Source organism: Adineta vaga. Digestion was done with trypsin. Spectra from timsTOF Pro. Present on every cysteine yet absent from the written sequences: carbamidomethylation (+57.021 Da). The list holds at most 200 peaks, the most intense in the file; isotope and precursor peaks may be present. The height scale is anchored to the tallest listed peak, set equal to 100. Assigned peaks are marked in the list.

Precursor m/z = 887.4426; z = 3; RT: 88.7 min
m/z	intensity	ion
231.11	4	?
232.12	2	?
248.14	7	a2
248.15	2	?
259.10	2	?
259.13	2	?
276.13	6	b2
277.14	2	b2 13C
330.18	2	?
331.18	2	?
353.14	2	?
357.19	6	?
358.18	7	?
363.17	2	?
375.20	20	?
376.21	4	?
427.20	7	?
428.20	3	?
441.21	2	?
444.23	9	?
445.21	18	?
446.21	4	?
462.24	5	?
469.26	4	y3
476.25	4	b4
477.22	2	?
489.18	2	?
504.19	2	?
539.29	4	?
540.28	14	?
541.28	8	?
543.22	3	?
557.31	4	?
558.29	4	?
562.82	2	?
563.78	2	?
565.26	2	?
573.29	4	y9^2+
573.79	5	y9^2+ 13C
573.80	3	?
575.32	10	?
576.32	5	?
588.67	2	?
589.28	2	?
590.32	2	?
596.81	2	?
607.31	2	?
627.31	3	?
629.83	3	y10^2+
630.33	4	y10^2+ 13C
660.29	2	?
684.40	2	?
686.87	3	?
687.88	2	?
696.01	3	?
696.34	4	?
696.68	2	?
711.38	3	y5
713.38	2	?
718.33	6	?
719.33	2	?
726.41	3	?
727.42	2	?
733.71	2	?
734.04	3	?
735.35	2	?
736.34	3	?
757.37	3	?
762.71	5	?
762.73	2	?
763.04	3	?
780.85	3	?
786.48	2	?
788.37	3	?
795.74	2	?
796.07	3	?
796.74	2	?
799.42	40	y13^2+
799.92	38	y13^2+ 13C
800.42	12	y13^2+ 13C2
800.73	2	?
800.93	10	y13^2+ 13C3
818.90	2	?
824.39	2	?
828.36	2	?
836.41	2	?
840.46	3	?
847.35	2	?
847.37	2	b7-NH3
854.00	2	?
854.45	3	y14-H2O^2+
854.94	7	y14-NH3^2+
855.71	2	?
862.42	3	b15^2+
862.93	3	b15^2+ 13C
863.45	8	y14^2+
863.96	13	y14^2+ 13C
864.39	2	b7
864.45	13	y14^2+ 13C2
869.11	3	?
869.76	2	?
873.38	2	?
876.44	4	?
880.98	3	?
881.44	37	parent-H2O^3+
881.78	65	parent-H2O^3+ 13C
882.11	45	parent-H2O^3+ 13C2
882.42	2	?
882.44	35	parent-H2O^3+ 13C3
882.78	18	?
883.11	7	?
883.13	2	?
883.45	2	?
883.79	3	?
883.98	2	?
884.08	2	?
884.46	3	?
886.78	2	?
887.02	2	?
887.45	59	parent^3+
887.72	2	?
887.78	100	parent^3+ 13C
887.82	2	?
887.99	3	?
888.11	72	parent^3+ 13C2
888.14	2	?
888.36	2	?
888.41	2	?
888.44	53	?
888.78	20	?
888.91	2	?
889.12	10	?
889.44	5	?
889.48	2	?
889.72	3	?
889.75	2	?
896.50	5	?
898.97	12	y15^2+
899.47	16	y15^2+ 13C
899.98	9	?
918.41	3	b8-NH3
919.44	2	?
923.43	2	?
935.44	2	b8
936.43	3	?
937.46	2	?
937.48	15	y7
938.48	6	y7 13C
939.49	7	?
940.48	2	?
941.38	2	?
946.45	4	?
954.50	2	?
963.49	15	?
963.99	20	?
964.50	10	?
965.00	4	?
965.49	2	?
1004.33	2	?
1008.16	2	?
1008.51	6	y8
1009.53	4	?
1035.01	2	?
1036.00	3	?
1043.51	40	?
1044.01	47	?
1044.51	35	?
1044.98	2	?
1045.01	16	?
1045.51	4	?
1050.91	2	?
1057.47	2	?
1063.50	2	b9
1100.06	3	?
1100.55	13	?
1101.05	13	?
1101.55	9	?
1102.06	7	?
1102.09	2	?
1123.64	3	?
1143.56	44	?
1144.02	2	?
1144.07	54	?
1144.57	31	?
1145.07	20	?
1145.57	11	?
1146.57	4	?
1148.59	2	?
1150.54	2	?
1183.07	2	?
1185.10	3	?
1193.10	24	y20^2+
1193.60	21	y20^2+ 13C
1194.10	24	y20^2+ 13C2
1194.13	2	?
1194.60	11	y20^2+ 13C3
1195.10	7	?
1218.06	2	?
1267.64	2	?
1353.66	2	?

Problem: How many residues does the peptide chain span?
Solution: Its length is 22 residues.

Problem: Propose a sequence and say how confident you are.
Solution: QFISLCDAQPELLHAPELEFFR 99%

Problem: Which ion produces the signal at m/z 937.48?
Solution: m/z 937.48 = y7; the last 7 residues (PELEFFR), charge 1+.